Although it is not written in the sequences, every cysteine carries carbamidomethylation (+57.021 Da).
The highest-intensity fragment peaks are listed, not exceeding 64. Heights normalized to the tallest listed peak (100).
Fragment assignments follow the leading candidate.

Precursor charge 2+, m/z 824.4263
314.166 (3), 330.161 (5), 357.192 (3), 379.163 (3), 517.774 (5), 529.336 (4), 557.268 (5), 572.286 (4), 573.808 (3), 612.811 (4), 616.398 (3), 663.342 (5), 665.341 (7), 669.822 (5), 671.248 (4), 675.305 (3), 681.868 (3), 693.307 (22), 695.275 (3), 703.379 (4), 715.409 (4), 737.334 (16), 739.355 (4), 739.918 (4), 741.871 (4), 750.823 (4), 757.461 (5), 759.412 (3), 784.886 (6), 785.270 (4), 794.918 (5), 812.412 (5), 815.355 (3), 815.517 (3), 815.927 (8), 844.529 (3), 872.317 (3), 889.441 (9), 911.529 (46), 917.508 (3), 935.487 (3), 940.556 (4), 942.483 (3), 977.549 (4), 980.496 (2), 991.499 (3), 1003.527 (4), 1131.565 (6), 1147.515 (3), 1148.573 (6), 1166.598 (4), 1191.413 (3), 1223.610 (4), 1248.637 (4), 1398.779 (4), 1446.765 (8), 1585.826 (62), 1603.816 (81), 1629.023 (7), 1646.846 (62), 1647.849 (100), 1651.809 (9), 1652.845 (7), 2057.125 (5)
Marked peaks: -
Proposed peptides: unidentified

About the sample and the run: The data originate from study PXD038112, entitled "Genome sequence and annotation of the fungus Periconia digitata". Material from Periconia digitata was analysed. Recorded for this sample: strain: Y3 (CNCM I-4278); material: mycelium. Proteins were digested with trypsin. Recorded on timsTOF Pro.